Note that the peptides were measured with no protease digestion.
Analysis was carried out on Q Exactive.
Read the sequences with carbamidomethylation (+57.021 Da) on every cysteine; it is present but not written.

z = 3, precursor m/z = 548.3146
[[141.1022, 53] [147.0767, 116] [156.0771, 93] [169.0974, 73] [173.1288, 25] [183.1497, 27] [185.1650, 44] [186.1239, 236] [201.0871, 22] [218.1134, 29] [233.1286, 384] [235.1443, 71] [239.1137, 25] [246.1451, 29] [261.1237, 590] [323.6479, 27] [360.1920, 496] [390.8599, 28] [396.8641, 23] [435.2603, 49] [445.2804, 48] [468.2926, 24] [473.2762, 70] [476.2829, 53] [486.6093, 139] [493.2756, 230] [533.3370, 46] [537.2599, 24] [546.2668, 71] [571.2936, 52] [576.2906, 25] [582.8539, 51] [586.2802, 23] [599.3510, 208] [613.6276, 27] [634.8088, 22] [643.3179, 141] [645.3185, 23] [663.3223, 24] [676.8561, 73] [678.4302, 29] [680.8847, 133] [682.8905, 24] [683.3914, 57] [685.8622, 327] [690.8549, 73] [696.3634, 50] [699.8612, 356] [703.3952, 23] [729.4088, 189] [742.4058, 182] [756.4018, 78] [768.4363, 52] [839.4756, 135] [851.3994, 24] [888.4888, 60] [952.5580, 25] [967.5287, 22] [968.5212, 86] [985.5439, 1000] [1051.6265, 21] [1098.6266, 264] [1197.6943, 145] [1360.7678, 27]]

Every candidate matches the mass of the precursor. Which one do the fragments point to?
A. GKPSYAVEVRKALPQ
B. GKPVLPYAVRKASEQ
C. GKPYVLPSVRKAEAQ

C, which is GKPYVLPSVRKAEAQ. Series b and y, matched ions: 5 for A, 6 for B and 12 for C.

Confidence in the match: 0.99
Fragment annotation:
985.5439  y9
360.1920  internal PYV
1098.6266  y10
186.1239  b2
493.2756  y9^2+
599.3510  y11^2+
729.4088  y13^2+
1197.6943  y11
486.6093  y13^3+
680.8847  y12^2+
147.0767  y1
968.5212  y9-NH3
169.0974  b2-NH3
473.2762  internal PYVL
888.4888  y8
218.1134  y2
1360.7678  y12
967.5287  y9-H2O
201.0871  y2-NH3